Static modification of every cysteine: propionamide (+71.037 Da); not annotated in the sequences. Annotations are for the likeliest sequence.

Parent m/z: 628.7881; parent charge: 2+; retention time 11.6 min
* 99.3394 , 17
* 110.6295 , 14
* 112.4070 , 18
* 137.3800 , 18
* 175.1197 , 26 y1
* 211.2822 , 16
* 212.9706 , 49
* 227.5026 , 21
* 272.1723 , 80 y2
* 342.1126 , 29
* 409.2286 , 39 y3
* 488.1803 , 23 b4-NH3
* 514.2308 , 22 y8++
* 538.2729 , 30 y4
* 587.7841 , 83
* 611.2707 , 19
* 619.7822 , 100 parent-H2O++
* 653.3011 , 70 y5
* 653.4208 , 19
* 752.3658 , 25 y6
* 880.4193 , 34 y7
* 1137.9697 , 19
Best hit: QTM(ox)QVDEHPR
Reliability: confident
Molecular formula: C50H81N17O19S; Calculated mass: 1255.5615 Da; Mass error: +0.1 ppm; Share of listed intensity explained: 58%; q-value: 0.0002; Organism: Bos taurus; Neutral mass: 1255.562 Da; Order not shown by the fragments: Q1-T2

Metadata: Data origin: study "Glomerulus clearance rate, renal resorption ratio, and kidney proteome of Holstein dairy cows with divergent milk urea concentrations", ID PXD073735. Source organism: Bos taurus. The proteins were cleaved with trypsin. Mass spectrometer: Q Exactive HF.